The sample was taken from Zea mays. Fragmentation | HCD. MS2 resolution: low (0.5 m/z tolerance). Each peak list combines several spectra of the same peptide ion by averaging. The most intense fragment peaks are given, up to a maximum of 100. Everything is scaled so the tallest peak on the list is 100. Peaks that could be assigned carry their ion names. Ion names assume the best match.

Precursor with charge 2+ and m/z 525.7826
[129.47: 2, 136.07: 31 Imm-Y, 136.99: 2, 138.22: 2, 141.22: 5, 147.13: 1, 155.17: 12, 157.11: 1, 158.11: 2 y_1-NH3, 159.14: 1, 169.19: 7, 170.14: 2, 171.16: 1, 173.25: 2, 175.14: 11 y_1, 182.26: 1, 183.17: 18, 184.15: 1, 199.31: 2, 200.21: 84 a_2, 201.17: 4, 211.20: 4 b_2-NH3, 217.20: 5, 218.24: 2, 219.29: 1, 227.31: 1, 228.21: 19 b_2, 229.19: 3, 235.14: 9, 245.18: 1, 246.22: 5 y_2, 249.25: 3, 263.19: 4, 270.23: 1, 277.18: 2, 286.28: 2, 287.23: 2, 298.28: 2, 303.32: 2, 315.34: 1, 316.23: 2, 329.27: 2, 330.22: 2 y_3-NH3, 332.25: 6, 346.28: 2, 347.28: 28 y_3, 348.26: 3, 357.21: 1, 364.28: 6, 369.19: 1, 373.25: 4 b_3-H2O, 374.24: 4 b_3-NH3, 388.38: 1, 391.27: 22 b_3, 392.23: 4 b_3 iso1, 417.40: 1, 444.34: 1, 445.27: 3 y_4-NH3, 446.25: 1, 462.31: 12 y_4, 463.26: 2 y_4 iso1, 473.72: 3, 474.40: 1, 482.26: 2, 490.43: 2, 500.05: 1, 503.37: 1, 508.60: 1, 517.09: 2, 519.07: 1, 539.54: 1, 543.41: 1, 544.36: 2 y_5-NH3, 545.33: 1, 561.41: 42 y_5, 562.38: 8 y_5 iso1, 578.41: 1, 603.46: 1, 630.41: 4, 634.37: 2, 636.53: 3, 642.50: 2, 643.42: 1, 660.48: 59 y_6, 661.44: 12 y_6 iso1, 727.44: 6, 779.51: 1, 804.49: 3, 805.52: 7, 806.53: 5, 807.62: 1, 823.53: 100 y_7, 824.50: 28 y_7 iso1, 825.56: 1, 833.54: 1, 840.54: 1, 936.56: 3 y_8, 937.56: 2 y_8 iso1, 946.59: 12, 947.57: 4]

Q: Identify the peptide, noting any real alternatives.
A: NLYVVDTAR
ID confidence: almost certain
Lower-ranked matches: nothing close

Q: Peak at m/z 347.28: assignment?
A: The signal at m/z 347.28 corresponds to y_3, namely the last 3 residues (TAR), charge 1+.